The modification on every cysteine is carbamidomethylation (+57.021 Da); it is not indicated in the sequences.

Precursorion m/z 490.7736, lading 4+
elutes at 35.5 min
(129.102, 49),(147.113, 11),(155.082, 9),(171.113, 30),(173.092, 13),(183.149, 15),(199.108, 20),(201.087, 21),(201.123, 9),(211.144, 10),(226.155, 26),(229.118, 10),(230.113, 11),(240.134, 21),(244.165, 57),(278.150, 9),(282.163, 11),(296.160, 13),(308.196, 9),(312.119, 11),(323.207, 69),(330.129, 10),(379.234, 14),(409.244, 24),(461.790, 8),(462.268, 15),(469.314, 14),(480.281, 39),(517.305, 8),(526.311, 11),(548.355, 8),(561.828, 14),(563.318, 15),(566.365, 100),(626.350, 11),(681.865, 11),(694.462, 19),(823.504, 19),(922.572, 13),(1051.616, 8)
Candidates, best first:
1. TPPLATQEAEVEKPPKPK | 98%
Elemental formula: C88H146N22O28
Error: -1.2 ppm
Backbone bonds with an ion: 14 of 17
Precursor neutral mass: 1959.065 Da
Ions assigned: 129.102 [y_1-18]; 147.113 [y_1]; 155.082 [internal AT-18]; 171.113 [a_2]; 173.092 [internal AT]; 183.149 [internal PL-28]; 199.108 [b_2]; 201.087 [internal EA]; 201.123 [internal EV-28]; 211.144 [internal PL]; 226.155 [y_2-18]; 229.118 [internal EV]; 230.113 [internal TQ]; 244.165 [y_2]; 278.150 [b_3-18]; 296.160 [b_3]; 308.196 [y_8^3]; 312.119 [internal EAE-18]; 323.207 [internal KPP]; 330.129 [internal EAE]; 379.234 [internal PPLA]; 409.244 [b_4]; 461.790 [y_8^2]; 462.268 [b_5-18]; 469.314 [y_4]; 480.281 [b_5]; 517.305 [y_9-18^2]; 526.311 [y_9^2]; 561.828 [y_10^2]; 563.318 [b_6-18]; 566.365 [y_5]; 626.350 [y_11^2]; 681.865 [y_12-17^2]; 694.462 [y_6]; 823.504 [y_7]; 922.572 [y_8]; 1051.616 [y_9]

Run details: Species of origin: Homo sapiens. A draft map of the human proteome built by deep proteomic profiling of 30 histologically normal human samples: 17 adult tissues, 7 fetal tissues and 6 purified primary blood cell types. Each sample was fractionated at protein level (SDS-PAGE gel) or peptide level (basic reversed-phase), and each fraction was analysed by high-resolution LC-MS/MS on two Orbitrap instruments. Recorded for this sample: clinical group: histologically normal; time: adult; material: testis; extract: basic reversed-phase peptide fractionation; method: basic reversed-phase fractionation, LTQ Orbitrap Elite; fraction: 18. Cleavage enzyme: trypsin. Fragmentation mode: HCD.